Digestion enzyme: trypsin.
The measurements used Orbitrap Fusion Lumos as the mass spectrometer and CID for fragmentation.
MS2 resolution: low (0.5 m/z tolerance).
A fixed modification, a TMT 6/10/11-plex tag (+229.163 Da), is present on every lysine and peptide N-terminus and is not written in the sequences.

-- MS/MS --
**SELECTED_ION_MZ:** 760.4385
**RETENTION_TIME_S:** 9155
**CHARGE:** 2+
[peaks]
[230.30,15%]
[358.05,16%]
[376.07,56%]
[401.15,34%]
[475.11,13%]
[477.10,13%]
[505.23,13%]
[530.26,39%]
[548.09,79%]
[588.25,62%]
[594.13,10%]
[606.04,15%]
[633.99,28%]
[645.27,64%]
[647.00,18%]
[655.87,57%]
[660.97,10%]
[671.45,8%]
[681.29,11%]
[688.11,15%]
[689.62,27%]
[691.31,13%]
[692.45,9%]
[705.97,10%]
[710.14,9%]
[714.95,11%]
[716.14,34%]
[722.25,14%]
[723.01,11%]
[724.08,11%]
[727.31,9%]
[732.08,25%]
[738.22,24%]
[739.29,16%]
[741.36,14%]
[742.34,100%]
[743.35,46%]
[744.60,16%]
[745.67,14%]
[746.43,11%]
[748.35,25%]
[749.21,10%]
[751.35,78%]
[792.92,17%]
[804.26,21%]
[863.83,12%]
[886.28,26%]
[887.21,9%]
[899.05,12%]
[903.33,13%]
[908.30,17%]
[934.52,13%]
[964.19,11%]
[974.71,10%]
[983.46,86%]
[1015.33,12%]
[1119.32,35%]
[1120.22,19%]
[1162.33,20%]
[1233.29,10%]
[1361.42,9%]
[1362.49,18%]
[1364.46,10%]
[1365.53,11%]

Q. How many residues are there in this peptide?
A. Its length is 11 residues.

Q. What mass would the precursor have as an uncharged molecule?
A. That works out to 1518.862 Da: (m/z − 1.00728) × 2.

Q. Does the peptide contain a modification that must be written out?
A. Nope.

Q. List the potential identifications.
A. QFEGIVTDLIR (prob. 99%)

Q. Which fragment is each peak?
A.
401.15  y_3
716.14  y_6
886.28  y_8
1015.33  y_9
1162.33  y_10
358.05  b_1
505.23  b_2
633.99  b_3
691.31  b_4
804.26  b_5
903.33  b_6
1119.32  b_8
477.10  a_2
606.04  a_3
751.35  precursor-H2O++
887.21  y_8 iso1
1120.22  b_8 iso1